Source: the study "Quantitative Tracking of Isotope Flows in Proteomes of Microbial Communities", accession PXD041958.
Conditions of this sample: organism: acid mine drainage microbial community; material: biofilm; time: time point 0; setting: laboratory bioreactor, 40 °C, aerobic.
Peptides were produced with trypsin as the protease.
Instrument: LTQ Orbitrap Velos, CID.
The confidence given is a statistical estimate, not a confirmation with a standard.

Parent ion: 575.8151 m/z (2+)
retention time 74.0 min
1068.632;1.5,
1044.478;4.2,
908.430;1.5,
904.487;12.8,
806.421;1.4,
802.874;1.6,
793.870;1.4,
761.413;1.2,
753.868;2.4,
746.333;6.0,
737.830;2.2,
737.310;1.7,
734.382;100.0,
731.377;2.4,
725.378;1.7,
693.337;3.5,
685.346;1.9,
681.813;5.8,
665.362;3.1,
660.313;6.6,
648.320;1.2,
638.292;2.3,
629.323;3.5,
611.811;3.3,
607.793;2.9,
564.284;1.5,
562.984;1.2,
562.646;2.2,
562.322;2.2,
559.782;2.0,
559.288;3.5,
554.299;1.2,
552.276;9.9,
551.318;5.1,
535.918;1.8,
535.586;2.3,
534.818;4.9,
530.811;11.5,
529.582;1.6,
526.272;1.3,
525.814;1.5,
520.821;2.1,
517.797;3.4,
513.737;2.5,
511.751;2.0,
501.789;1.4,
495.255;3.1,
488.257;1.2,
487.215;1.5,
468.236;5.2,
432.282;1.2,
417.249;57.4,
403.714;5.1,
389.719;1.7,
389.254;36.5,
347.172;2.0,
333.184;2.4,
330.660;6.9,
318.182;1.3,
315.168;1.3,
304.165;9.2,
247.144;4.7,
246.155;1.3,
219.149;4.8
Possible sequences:
1. VFGIPVYQ(+0.98)AR	probable
Error: -2.3 ppm
Explained intensity: 59%
Neutral mass: 1149.616 Da
Labelled peaks: 219.149 = a2 | 246.155 = y2 | 247.144 = b2 | 304.165 = b3 | 318.182 = int. FGI | 389.254 = a4 | 417.249 = b4 | 734.382 = y6 | 904.487 = y8